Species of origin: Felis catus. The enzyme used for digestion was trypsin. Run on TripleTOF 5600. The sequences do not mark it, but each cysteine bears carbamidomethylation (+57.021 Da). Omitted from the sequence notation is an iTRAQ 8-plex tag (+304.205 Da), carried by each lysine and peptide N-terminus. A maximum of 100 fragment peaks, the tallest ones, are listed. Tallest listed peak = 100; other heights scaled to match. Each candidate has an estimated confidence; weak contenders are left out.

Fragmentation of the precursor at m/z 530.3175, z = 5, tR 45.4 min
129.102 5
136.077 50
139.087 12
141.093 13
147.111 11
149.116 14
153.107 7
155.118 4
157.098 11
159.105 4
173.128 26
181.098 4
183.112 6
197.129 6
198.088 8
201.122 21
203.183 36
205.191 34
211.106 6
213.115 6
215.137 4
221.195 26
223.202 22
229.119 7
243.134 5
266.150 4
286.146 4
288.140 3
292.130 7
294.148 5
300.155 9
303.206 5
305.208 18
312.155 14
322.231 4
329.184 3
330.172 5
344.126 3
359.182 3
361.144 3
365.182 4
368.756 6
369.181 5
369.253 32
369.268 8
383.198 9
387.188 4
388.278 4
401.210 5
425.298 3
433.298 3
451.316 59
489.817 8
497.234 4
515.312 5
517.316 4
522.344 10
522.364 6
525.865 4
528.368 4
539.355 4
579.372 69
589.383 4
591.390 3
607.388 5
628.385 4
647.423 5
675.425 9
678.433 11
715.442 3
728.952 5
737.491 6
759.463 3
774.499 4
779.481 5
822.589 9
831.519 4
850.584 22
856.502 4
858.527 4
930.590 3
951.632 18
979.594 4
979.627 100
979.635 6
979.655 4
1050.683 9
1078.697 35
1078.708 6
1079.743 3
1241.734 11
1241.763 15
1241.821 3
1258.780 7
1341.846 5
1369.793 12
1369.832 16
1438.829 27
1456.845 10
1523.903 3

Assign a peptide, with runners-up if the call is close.
1. KLEVYQSIADLTVGAK - 99%

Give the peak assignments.
136.077 imm Y, 300.155 int. IAD, 305.208 whole tag, 369.253 b1++, 387.188 int. SIAD, 451.316 y1, 522.364 y2, 579.372 y3, 678.433 y4, 779.481 y5, 822.589 a2, 850.584 b2, 951.632 a3, 979.635 b3, 1078.708 b4, 1241.763 b5, 1369.832 b6, 1438.829 b7-H2O, 1456.845 b7

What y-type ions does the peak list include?
y1, y2, y3, y4 and y5.

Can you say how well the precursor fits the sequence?
With a calculated m/z of 530.3218, the error comes to -8.0 ppm.